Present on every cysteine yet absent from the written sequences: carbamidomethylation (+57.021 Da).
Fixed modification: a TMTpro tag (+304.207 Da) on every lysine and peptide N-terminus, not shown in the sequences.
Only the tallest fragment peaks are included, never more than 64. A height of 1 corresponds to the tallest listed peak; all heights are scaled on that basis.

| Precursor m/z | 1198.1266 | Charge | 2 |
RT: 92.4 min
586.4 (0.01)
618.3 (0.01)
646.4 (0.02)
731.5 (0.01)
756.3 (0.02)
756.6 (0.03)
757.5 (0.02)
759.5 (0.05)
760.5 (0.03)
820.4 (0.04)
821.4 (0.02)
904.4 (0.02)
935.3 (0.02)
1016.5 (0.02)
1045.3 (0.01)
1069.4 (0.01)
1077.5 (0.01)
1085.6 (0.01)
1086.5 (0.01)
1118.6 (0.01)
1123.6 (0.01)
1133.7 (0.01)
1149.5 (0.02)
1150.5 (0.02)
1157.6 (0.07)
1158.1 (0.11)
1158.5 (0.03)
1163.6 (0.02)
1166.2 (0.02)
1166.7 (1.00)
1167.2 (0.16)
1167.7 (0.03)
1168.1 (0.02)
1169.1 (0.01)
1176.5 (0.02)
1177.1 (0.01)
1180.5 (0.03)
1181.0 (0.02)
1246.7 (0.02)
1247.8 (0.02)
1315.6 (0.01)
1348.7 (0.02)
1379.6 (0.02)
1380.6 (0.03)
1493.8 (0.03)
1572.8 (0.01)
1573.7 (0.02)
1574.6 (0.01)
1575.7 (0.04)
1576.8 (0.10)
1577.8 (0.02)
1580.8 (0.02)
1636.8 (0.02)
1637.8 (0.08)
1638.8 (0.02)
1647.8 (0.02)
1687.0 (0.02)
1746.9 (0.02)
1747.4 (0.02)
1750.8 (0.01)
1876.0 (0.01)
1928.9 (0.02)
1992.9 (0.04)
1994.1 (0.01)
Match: VNQIGSLTETLDAVEM(ox)AQR (strong)
Mods: oxidation on M16; Intensity explained: 9%; Bonds covered: 4 of 18; Protein match: Enolase (eno, A0A291Q9C5); Protein positions: 336-354; Species: Streptomyces formicae
Fragment annotation:
759.5	b4
1575.7	b12
820.4	y7
760.5	b4 isotope
646.4	b3
1636.8	y15
1246.7	b9
821.4	y7 isotope

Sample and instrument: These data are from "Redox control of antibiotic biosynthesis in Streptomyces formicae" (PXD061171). The biological material was derived from Streptomyces formicae. The sample: material: whole-cell biomass; medium: SFM agar; time: 5 days growth. Protein cleavage by trypsin. Precursors were fragmented using CID; instrument: Orbitrap Eclipse. MS2 resolution: low (0.5 m/z tolerance).